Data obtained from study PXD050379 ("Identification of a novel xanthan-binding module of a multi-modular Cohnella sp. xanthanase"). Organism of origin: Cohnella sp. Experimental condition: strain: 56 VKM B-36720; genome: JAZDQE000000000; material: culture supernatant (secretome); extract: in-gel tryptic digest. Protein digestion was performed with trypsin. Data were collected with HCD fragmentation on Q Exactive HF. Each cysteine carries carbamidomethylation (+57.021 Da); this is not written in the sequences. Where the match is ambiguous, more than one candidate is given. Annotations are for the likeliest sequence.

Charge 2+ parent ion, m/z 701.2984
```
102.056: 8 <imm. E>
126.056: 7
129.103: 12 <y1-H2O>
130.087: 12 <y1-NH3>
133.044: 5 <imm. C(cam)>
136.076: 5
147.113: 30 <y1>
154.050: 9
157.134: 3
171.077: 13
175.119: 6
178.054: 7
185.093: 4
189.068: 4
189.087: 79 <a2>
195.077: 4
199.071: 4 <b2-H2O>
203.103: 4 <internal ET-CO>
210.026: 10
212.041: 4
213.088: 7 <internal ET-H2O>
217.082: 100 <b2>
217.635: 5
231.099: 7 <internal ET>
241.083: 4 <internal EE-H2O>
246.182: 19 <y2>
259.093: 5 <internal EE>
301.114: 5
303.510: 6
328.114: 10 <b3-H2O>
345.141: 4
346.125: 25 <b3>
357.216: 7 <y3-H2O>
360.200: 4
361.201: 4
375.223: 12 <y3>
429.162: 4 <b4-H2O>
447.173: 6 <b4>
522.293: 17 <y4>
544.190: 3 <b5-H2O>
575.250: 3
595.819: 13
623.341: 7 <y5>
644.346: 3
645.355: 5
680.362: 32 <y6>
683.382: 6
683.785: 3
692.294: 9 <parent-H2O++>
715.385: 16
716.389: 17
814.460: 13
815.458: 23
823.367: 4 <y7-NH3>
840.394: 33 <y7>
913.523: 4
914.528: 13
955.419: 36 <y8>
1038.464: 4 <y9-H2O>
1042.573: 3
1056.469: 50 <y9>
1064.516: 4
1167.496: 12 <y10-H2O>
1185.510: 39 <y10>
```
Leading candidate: SEETDCGTFEVK, very high, 99%
Modifications: only the fixed ones
Molecular formula: C57H88N14O25S
Calculated monoisotopic mass: 1400.5766 Da
Matched intensity: 72%
Bond coverage: 10 of 11
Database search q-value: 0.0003
Order taken from the database: S1-E2